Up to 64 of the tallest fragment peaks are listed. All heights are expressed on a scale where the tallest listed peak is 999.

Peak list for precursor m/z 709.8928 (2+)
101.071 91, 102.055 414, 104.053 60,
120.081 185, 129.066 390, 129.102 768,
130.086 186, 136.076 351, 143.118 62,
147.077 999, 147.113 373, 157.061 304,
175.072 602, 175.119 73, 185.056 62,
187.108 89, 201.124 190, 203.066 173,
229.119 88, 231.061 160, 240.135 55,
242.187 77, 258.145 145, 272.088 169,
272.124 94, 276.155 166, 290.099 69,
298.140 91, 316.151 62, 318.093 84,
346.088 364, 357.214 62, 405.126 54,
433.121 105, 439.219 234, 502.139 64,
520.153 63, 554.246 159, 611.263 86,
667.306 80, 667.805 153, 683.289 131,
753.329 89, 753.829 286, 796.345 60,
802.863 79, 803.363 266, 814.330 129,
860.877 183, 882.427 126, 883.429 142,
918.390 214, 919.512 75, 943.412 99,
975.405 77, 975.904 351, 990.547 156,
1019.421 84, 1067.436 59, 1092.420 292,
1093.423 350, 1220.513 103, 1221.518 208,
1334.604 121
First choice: DISIATTVAEGTIK
How sure: 0.90
Modifications: none
Elemental formula: C61H107N15O23
Precursor mass error: +3.3 ppm
Explained intensity: 21%
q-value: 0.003
Observed mass: 1417.771 Da
Peak assignments:
101.071 91 <n/a>, 102.055 414 <imm. E>, 104.053 60 <n/a>,
120.081 185 <n/a>, 129.066 390 <n/a>, 129.102 768 <y1-H2O>,
130.086 186 <y1-NH3>, 136.076 351 <n/a>, 143.118 62 <n/a>,
147.077 999 <n/a>, 147.113 373 <y1>, 157.061 304 <n/a>,
175.072 602 <n/a>, 175.119 73 <n/a>, 185.056 62 <n/a>,
187.108 89 <n/a>, 201.124 190 <a2>, 203.066 173 <n/a>,
229.119 88 <b2>, 231.061 160 <n/a>, 240.135 55 <n/a>,
242.187 77 <y2-H2O>, 258.145 145 <n/a>, 272.088 169 <n/a>,
272.124 94 <n/a>, 276.155 166 <n/a>, 290.099 69 <n/a>,
298.140 91 <b3-H2O>, 316.151 62 <b3>, 318.093 84 <n/a>,
346.088 364 <n/a>, 357.214 62 <n/a>, 405.126 54 <n/a>,
433.121 105 <n/a>, 439.219 234 <n/a>, 502.139 64 <n/a>,
520.153 63 <n/a>, 554.246 159 <n/a>, 611.263 86 <n/a>,
667.306 80 <n/a>, 667.805 153 <n/a>, 683.289 131 <n/a>,
753.329 89 <n/a>, 753.829 286 <n/a>, 796.345 60 <n/a>,
802.863 79 <n/a>, 803.363 266 <n/a>, 814.330 129 <n/a>,
860.877 183 <n/a>, 882.427 126 <n/a>, 883.429 142 <n/a>,
918.390 214 <n/a>, 919.512 75 <y9>, 943.412 99 <n/a>,
975.405 77 <n/a>, 975.904 351 <n/a>, 990.547 156 <y10>,
1019.421 84 <n/a>, 1067.436 59 <n/a>, 1092.420 292 <n/a>,
1093.423 350 <n/a>, 1220.513 103 <n/a>, 1221.518 208 <n/a>,
1334.604 121 <n/a>

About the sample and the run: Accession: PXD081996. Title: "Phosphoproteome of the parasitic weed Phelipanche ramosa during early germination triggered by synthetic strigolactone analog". Phenol protein extraction with phosphatase inhibitors, SP3 trypsin digestion, TiO2 phosphopeptide enrichment; nanoLC (PepMap Neo C18, 120 min gradient) on Orbitrap Exploris 240, data-dependent HCD, label-free. The sample: organism: Phelipanche ramosa; material: seeds. Digestion: trypsin. Spectra were recorded on Orbitrap Exploris 240 using HCD fragmentation.